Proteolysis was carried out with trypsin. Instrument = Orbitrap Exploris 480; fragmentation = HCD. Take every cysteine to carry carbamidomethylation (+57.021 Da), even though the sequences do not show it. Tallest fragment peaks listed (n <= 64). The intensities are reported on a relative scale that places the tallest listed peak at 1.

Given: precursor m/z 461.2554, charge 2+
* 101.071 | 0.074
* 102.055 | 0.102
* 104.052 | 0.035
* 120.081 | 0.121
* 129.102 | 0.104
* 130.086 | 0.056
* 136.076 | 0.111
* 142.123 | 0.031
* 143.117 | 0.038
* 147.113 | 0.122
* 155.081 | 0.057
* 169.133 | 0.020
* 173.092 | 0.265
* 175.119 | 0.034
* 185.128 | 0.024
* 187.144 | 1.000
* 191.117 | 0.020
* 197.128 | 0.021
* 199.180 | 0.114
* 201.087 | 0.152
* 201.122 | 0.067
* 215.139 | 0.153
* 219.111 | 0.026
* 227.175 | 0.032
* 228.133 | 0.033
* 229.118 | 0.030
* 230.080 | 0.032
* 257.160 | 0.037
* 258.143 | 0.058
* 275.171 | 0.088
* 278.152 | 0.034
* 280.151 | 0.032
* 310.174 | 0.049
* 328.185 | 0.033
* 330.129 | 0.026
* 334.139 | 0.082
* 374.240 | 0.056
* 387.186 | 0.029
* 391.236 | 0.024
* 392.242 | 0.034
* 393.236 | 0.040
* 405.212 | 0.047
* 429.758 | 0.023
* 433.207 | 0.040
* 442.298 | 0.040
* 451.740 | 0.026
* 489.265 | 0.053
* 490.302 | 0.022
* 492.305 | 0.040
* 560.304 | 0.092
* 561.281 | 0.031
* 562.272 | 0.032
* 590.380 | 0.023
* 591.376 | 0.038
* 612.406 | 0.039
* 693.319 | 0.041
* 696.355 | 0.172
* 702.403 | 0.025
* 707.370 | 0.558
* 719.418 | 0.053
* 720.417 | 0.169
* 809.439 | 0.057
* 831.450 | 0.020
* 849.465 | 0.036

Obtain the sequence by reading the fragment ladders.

Precursor at m/z 461.2554 and 2+, hence neutral mass 920.496 Da.

In the y series, reading runs from the C-terminus and begins at water plus a proton (19.018):
y1 147.113: +128.095 = K
y2 275.171: +128.058 = Q
y3 374.240: +99.069 = V
y4 489.265: +115.025 = D
y5 560.304: +71.039 = A
y6 707.370: +147.066 = F
Gap between the last y ion and the whole peptide (MH+): 214.13 = a gap that may be L/I + T (this step gives no order)

Reading, N- to C-terminus: {214.13}FADVQK (unresolved stretches are given as masses).

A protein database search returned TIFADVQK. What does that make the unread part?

214.13 = TI (calculated 214.132)
Calculated mass 920.497 Da; observed 920.496 Da.

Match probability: 99%
Matched peaks:
mz,ion
101.071,imm Q
120.081,imm F
129.102,y(1)-H2O
130.086,y(1)-NH3
147.113,y(1)
187.144,a(2)
191.117,FA-CO internal
197.128,b(2)-H2O
215.139,b(2)
219.111,FA internal
228.133,VQ internal
257.160,y(2)-H2O
258.143,y(2)-NH3
275.171,y(2)
334.139,FAD internal
374.240,y(3)
433.207,FADV internal
489.265,y(4)
560.304,y(5)
707.370,y(6)